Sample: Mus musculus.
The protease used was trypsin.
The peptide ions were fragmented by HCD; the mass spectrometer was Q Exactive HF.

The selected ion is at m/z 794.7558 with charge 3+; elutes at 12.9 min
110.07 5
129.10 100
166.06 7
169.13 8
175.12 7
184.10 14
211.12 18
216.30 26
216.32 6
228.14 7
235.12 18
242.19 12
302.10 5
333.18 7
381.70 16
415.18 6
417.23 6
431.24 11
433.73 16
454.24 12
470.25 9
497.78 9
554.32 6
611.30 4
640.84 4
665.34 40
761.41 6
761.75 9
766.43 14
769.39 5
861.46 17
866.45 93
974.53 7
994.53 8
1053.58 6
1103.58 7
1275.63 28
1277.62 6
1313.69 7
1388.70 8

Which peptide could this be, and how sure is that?
ARPEPNPVIEGDLKPAK(succ)HGTR
Assignment confidence: 99%

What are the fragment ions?
110.07 is imm(H), 175.12 is y1, 211.12 is b2-NH3, 228.14 is b2, 242.19 is internal LK, 302.10 is internal EGD, 381.70 is b7++, 415.18 is internal IEGD, 431.24 is b8++, 433.73 is y7++, 454.24 is b4, 470.25 is y4, 497.78 is y8++, 554.32 is y9++, 611.30 is internal PVIEGD, 665.34 is b6, 761.41 is y13++, 769.39 is y6, 861.46 is b8, 866.45 is y7, 974.53 is b9, 994.53 is y8, 1103.58 is b10, 1275.63 is b12, 1388.70 is b13

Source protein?
NADH dehydrogenase [ubiquinone] 1 alpha subcomplex subunit 8 (Ndufa8, Q9DCJ5), residues 146 to 166.